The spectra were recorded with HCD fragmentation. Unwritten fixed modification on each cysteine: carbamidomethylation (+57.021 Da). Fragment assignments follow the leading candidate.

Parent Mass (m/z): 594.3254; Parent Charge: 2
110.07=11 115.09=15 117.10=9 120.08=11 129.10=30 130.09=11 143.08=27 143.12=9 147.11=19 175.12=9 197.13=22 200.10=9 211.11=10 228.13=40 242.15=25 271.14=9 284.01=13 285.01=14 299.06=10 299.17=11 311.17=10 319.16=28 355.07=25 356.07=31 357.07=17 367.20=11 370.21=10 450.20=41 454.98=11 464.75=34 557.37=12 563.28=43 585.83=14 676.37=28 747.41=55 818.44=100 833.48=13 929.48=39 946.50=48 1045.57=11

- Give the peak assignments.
  y1 +K (147.11); y3 +GD (319.16); y4 +M (450.20); y5 +L (563.28); y6 +I (676.37); y7 +A (747.41); y8 +A (818.44); y9 +Q (946.50); y10 +V (1045.57); b2 +AA (143.08); b3 +V (242.15); b4 +Q (370.21); y1-H2O (129.10); y1-NH3 (130.09); y9-NH3 (929.48); y9-H2O²⁺ (464.75); a2 (115.09); internal-QA (200.10); internal-VQ (228.13); internal-QAA (271.14); internal-AVQ (299.17)

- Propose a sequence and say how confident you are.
  AAVQAAILMGDK
Estimated confidence: 0.99
Next best: none

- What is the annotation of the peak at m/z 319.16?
  m/z: 319.16 | Ion: y3 | Description: the last 3 residues (GDK), charge 1+